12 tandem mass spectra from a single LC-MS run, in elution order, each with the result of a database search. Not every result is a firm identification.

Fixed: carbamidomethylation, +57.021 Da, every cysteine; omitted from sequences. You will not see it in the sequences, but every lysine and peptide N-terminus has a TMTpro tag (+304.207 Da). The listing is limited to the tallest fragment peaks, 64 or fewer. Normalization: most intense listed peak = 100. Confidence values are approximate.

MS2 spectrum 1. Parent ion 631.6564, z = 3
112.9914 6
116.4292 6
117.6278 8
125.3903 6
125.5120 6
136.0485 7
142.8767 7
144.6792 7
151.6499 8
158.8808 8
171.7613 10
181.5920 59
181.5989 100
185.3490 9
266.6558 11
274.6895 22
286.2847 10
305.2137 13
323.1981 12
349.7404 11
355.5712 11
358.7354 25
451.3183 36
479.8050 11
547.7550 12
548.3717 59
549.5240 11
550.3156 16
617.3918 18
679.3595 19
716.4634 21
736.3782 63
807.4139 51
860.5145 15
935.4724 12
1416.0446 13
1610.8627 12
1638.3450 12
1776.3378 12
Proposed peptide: ASSEGAQGSVS(ph)PK
Confidence: 99%
Backbone bonds with an ion: 7 of 12; Neutral mass: 1891.947 Da
Identified fragments:
ion	m/z
b5	736.3782
y2	548.3717
b6	807.4139
y1	451.3183
y4-H3PO4(2+)	358.7354
y2(2+)	274.6895
y4-H3PO4	716.4634
b4	679.3595
y3-H3PO4	617.3918
b3	550.3156
y6-H3PO4	860.5145
cleaved tag	305.2137
b7	935.4724

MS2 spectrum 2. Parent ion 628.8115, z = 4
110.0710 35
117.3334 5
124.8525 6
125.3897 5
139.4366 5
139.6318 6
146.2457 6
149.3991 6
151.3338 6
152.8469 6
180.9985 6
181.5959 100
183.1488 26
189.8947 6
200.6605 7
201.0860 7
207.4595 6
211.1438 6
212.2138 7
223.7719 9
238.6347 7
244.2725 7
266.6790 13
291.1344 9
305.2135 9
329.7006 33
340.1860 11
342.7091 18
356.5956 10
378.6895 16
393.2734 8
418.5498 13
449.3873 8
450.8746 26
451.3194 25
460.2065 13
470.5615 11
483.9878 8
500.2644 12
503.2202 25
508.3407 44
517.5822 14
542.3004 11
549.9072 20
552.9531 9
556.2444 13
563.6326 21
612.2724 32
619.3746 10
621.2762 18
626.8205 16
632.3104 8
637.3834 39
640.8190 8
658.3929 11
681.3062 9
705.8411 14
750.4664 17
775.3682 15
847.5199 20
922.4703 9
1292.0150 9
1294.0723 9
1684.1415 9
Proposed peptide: ARGS(ph)PEDGSHEASPLEGK
Confidence: 99%
Backbone bonds with an ion: 10 of 17; Neutral mass: 2511.217 Da
Identified fragments:
ion	m/z
y2	508.3407
y3	637.3834
H immonium	110.0710
b4-H3PO4(2+)	329.7006
b9-H2O(2+)	612.2724
internal-PL-CO	183.1488
y1	451.3194
b11(3+)	503.2202
y5	847.5199
b9(2+)	621.2762
y4	750.4664
b4(2+)	378.6895
b2(2+)	266.6790
b10(3+)	460.2065
b7-H3PO4(2+)	500.2644
b4-H3PO4	658.3929
internal-PLE	340.1860
y3-H2O	619.3746
cleaved tag	305.2135
b10-H3PO4(2+)	640.8190
internal-EA	201.0860
internal-PL	211.1438

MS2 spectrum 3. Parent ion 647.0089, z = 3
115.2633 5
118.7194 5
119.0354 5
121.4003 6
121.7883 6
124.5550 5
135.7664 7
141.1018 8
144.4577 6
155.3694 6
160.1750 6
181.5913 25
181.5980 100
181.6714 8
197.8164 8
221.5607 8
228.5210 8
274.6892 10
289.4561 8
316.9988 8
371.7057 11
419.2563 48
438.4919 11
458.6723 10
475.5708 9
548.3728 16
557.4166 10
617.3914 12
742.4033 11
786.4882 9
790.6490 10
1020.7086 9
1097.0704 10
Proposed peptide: NPPEAATAPAS(ph)PK
Confidence: 85%
Backbone bonds with an ion: 3 of 12; Neutral mass: 1938.005 Da
Identified fragments:
ion	m/z
b1	419.2563
y2	548.3728
y3-H3PO4	617.3914
b4	742.4033
y2(2+)	274.6892

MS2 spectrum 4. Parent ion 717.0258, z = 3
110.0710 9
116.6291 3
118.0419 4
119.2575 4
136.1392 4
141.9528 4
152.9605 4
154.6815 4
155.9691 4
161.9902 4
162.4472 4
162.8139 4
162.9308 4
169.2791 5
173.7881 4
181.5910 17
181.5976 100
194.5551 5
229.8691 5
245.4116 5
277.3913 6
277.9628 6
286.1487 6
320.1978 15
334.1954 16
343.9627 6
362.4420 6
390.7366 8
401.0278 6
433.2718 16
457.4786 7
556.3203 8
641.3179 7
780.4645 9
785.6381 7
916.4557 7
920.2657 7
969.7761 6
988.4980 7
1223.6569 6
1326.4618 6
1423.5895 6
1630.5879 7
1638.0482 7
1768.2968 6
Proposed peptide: QPHLFHAYS(ph)QPGVQR
Confidence: 80%
Alternative assignments: QPHLFHAY(ph)SQPGVQR (confidence 10%)
Neutral mass: 2148.056 Da
Identified fragments (best match):
ion	m/z
b1	433.2718
b3(2+)	334.1954
H immonium	110.0710
b4	780.4645
b4(2+)	390.7366
y5	556.3203
y8-H3PO4	916.4557
y2-NH3	286.1487

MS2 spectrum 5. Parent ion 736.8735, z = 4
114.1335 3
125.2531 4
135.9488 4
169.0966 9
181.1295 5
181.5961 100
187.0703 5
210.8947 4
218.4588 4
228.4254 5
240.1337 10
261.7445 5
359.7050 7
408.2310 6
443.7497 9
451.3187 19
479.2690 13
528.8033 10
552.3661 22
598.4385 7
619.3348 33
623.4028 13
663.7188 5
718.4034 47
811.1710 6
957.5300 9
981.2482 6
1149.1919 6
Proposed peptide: QADVPAAVTDAAATT(ph)PAAEDAATK
Confidence: 60%
Alternative assignments: QADVPAAVT(ph)DAAATTPAAEDAATK (confidence 15%); QADVPAAVTDAAAT(ph)TPAAEDAATK (confidence 15%)
Neutral mass: 2943.465 Da
Identified fragments (best match):
ion	m/z
b4	718.4034
b3	619.3348
y2	552.3661
y1	451.3187
y3	623.4028
internal-PAA	240.1337
b7	957.5300

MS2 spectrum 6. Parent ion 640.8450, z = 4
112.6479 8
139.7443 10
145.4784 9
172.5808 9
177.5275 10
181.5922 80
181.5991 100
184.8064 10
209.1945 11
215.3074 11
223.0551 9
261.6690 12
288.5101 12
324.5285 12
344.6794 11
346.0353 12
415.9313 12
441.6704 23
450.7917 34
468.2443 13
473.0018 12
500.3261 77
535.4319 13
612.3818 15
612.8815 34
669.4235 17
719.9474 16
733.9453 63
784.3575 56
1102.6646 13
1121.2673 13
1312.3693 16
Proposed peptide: YKVPQLEIVPNS(ph)AEER
Confidence: 90%
Backbone bonds with an ion: 6 of 15; Neutral mass: 2559.351 Da
Identified fragments:
ion	m/z
b3(2+)	500.3261
b7(2+)	733.9453
y7-H3PO4	784.3575
b5(2+)	612.8815
b2(2+)	450.7917
y7(2+)	441.6704
b6(2+)	669.4235
internal-PQLE	468.2443

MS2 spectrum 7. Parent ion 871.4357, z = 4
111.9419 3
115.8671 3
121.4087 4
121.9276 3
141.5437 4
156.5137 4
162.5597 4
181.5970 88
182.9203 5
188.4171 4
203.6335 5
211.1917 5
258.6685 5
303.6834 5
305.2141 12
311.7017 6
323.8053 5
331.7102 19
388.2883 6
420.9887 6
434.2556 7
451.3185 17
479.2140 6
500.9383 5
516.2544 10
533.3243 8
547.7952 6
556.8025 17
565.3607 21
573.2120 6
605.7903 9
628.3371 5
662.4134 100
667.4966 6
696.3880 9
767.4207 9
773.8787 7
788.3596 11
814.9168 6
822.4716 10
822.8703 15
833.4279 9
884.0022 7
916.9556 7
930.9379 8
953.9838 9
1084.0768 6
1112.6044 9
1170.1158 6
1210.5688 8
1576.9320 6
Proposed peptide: EVS(ph)SRPST(ph)PGLSVVSGISATSEDIPNK
Confidence: 20%
Alternative assignments: EVSS(ph)RPST(ph)PGLSVVSGISATSEDIPNK (confidence 20%); EVS(ph)S(ph)RPSTPGLSVVSGISATSEDIPNK (confidence 15%); EVS(ph)SRPS(ph)TPGLSVVSGISATSEDIPNK (confidence 10%)
Neutral mass: 3481.714 Da
Identified fragments (best match):
ion	m/z
y3	662.4134
y2	565.3607
y3(2+)	331.7102
y1	451.3185
b12-H2O(2+)	822.8703
cleaved tag	305.2141
b11(2+)	788.3596
b8-H3PO4(2+)	605.7903
b16-H3PO4(2+)	953.9838
b8-H3PO4	1210.5688
b14(2+)	930.9379
b2	533.3243
b1	434.2556

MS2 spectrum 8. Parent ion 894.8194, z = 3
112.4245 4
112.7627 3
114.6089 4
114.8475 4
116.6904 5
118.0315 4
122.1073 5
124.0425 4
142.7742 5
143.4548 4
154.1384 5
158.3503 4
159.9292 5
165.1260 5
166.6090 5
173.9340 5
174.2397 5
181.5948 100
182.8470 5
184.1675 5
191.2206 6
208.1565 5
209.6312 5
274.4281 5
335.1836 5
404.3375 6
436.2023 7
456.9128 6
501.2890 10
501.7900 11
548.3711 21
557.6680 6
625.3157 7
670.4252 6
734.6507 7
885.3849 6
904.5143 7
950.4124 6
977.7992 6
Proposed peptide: RGSADIIPLTATT(ph)PPCVPK
Confidence: 35%
Alternative assignments: RGSADIIPLTAT(ph)TPPCVPK (confidence 10%); RGSADIIPLT(ph)ATTPPCVPK (confidence 5%); RGS(ph)ADIIPLTATTPPCVPK (confidence 5%)
Neutral mass: 2681.436 Da
Identified fragments (best match):
ion	m/z
y2	548.3711
y6(2+) M+1	501.7900
y6(2+)	501.2890
b6	904.5143

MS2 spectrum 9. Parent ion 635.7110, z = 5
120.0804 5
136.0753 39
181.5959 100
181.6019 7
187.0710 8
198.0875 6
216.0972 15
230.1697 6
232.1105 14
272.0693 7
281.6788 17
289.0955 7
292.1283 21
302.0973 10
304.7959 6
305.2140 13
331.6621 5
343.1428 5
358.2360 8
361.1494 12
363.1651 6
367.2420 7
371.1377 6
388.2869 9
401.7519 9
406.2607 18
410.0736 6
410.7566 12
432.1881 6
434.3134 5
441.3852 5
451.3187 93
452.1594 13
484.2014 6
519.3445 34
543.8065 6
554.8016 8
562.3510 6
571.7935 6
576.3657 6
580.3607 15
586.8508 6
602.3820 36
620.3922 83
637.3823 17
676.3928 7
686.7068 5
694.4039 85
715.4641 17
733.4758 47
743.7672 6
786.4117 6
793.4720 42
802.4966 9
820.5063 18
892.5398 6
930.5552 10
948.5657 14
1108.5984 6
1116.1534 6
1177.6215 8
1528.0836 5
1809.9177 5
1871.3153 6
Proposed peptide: TLTISQCS(ph)LADDAAYQCVVGGEK
Confidence: 95%
Backbone bonds with an ion: 13 of 22; Neutral mass: 3173.519 Da
Identified fragments:
ion	m/z
y1	451.3187
y4	694.4039
b3	620.3922
b4	733.4758
y5	793.4720
Y immonium	136.0753
b3-H2O	602.3820
b2	519.3445
internal-YQ	292.1283
b1	406.2607
b5	820.5063
y2-H2O(2+)	281.6788
b4-H2O	715.4641
y3	637.3823
y2	580.3607
internal-SQ	216.0972
b6	948.5657
internal-YQC	452.1594
cleaved tag	305.2140
internal-ADD	302.0973
b6-H2O	930.5552
b5-H2O	802.4966
internal-AD	187.0710
b8-H3PO4	1177.6215
internal-QC	289.0955
y4-H2O	676.3928
y6	892.5398
y2-H2O	562.3510
internal-AYQ	363.1651
internal-SQ-H2O	198.0875
b7	1108.5984

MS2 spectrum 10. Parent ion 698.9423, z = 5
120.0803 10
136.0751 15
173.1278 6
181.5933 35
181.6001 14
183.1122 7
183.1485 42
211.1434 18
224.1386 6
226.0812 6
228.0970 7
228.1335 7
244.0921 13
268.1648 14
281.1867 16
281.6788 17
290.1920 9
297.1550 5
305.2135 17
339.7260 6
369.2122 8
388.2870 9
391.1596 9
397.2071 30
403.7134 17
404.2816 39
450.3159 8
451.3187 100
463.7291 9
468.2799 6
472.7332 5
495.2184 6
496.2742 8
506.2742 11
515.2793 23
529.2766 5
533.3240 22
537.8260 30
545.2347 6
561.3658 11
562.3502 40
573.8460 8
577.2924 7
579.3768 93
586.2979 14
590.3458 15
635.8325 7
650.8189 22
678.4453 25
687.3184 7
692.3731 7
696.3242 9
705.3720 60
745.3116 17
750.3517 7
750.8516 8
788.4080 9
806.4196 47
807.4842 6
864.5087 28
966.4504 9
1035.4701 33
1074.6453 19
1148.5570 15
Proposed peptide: VEGDTCS(ph)LNEFSITGSTYAPIGEVQK
Confidence: 98%
Backbone bonds with an ion: 12 of 25; Neutral mass: 3489.675 Da
Identified fragments:
ion	m/z
y1	451.3187
y2	579.3768
b4	705.3720
b5	806.4196
internal-PI-CO	183.1485
a3	562.3502
b1	404.2816
b7-H3PO4	1035.4701
y7(2+)	537.8260
internal-PIGE	397.2071
y5	864.5087
y3	678.4453
b2	533.3240
y7	1074.6453
internal-PI	211.1434
y2-NH3(2+)	281.6788
cleaved tag	305.2135
b8-H3PO4	1148.5570
Y immonium	136.0751
b3	590.3458
internal-PIG	268.1648
internal-NE	244.0921
y2-H2O	561.3658
F immonium	120.0803
internal-NEF	391.1596
b5-H2O	788.4080
b6	966.4504
y2(2+)	290.1920
internal-PIGEV	496.2742
internal-LN	228.1335
internal-NE-H2O	226.0812
y3(2+)	339.7260
y4	807.4842

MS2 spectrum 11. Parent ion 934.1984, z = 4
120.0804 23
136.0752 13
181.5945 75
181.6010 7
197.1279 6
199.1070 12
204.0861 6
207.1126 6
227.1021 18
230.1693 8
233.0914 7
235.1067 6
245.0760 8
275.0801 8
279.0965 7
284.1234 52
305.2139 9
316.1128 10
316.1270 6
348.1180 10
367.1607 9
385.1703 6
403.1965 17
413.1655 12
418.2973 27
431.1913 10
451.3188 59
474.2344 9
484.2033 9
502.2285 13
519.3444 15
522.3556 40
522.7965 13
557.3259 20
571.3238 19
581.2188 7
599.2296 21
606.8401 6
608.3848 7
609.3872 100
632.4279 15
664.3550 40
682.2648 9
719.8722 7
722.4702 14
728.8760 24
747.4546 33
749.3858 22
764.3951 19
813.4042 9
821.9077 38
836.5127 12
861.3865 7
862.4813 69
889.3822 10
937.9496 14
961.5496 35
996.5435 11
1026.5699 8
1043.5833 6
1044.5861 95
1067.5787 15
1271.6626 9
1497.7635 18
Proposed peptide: LTIDDVT(ph)PADEADYSFVPEGFACNLSAK
Confidence: 99%
Backbone bonds with an ion: 15 of 27; Neutral mass: 3732.764 Da
Identified fragments:
ion	m/z
y3	609.3872
b7-H3PO4	1044.5861
b5	862.4813
y1	451.3188
internal-PAD	284.1234
y2	522.3556
b6	961.5496
b4	747.4546
b1	418.2973
F immonium	120.0804
y11(2+)	749.3858
internal-PADEAD	599.2296
internal-PE	227.1021
y11	1497.7635
b3	632.4279
y7	1067.5787
b2	519.3444
y4	722.4702
Y immonium	136.0752
internal-PEGFA	502.2285
internal-PADE	413.1655
y5	836.5127
internal-PE-CO	199.1070
y6	996.5435
internal-ADE	316.1128
internal-PEGF	431.1913
internal-PADEA	484.2033
cleaved tag	305.2139
y9	1271.6626
internal-DE	245.0760
internal-CN	275.0801
internal-DY	279.0965
internal-SF-CO	207.1126
internal-SF	235.1067
internal-VP	197.1279

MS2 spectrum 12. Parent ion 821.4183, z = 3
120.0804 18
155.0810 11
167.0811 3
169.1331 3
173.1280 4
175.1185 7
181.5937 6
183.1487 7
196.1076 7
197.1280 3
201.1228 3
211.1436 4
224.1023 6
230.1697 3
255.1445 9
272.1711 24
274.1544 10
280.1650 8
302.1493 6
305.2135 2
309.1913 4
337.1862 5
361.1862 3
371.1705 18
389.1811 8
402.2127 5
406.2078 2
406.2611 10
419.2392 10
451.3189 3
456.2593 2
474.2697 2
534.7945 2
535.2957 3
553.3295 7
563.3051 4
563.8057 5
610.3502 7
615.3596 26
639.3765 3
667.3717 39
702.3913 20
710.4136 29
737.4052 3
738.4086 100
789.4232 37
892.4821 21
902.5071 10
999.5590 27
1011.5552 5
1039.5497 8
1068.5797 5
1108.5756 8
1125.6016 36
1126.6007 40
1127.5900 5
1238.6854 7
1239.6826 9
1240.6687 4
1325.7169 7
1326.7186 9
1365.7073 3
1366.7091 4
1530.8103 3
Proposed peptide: TFGGAPGFSLGS(ph)PLSSPVFPR
Confidence: 99%
Backbone bonds with an ion: 15 of 20; Neutral mass: 2461.233 Da
Identified fragments:
ion	m/z
b5	738.4086
y11-H3PO4 M+1	1126.6007
b4	667.3717
y7	789.4232
y11-H3PO4	1125.6016
a5	710.4136
y9	999.5590
y5	615.3596
y2	272.1711
b7	892.4821
y6	702.3913
F immonium	120.0804
internal-PG	155.0810
b1	406.2611
y3	419.2392
y8	902.5071
y2-NH3	255.1445
y12-H3PO4 M+1	1239.6826
y13-H3PO4 M+1	1326.7186
b8	1039.5497
internal-PGFS	389.1811
b9-H2O	1108.5756
y1	175.1185
y13-H3PO4	1325.7169
internal-PL-CO	183.1487
y12-H3PO4	1238.6854
b2	553.3295
b3	610.3502
internal-PGF	302.1493
y3-NH3	402.2127
a8	1011.5552
y10-H3PO4	1068.5797
y11-H3PO4(2+) M+1	563.8057
y11-H3PO4(2+)	563.3051
internal-PL	211.1436
internal-SL-CO	173.1280
b12-H3PO4 M+1	1366.7091
internal-PV	197.1280
internal-PV-CO	169.1331
b12-H3PO4	1365.7073
a4	639.3765
y10-H3PO4(2+) M+1	535.2957
internal-SL	201.1228
y10-H3PO4(2+)	534.7945
cleaved tag	305.2135

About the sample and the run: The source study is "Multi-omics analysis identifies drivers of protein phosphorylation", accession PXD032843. Biological source: Mus musculus. Proteolytic enzyme: trypsin. Fragmentation was carried out by HCD.